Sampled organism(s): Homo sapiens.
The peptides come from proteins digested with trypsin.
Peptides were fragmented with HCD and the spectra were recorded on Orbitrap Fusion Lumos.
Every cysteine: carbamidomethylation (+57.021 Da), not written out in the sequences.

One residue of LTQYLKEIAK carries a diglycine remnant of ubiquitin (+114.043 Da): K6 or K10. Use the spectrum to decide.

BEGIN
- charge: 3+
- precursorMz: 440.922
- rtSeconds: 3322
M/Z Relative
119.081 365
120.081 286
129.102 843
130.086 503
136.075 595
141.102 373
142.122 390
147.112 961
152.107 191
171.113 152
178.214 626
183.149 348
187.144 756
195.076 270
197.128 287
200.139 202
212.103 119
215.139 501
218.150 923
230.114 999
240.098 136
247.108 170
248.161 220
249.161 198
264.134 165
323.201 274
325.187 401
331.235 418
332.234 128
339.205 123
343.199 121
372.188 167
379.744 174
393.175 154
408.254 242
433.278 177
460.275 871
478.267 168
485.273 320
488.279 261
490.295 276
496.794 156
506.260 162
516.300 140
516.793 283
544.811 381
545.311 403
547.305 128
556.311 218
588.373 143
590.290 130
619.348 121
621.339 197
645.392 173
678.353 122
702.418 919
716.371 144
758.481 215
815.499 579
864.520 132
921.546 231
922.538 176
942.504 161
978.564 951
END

Supporting ion data: y1 at 147.112, y2 at 218.150 and y4 at 460.275. Fit: K6, not K10. The position is K6, as in LTQYLK(gg)EIAK.

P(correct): 0.99
Marked peaks:
m/z 129.102: y1-H2O
m/z 130.086: y1-NH3
m/z 136.075: Y immonium
m/z 147.112: y1
m/z 187.144: a2
m/z 197.128: b2-H2O
m/z 200.139: y2-H2O
m/z 212.103: internal TQ-H2O
m/z 215.139: b2
m/z 218.150: y2
m/z 230.114: internal TQ
m/z 325.187: b3-H2O
m/z 331.235: y3
m/z 343.199: b3
m/z 372.188: internal K(gg)E
m/z 393.175: internal TQY
m/z 408.254: y6++
m/z 460.275: y4
m/z 478.267: a4
m/z 485.273: internal LK(gg)E
m/z 506.260: b4
m/z 544.811: y8-H2O++
m/z 545.311: y8-H2O++ isotope
m/z 556.311: internal K(gg)EIA
m/z 619.348: b5
m/z 702.418: y5
m/z 815.499: y6
m/z 978.564: y7